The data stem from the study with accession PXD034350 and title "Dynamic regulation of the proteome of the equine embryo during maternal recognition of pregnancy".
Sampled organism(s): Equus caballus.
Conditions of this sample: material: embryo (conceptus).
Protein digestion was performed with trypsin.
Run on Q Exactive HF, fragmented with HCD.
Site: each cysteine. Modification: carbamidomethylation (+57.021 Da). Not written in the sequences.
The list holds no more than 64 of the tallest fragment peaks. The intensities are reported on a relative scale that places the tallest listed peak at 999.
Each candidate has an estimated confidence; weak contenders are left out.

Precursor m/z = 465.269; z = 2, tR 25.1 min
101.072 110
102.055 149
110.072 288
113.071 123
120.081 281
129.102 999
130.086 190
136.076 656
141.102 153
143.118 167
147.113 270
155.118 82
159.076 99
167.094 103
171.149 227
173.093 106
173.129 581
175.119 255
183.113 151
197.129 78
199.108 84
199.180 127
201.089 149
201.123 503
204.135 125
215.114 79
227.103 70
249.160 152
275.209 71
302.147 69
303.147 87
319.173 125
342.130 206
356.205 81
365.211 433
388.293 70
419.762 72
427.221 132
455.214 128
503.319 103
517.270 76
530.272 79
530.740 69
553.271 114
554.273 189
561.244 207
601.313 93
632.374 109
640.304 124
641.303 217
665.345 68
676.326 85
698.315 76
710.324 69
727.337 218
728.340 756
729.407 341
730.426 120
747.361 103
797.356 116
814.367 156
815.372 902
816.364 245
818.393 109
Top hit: LSPEDIKK
Posterior probability: 99%
Competing matches: n/a
Elemental formula: C41H72N10O14
Calculated mass: 928.5229 Da
Backbone bonds with an ion: 5 of 7
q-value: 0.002
Marked peaks: 147.113 is y1 | 275.209 is y2 | 388.293 is y3 | 503.319 is y4 | 729.407 is y6 | 365.211 is y6^2 | 201.123 is b2 | 427.221 is b4 | 129.102 is y1-18 | 130.086 is y1-17 | 356.205 is y6-18^2 | 183.113 is b2-18 | 173.129 is a2 | 342.130 is int PED | 455.214 is int PEDI | 102.055 is imm(E)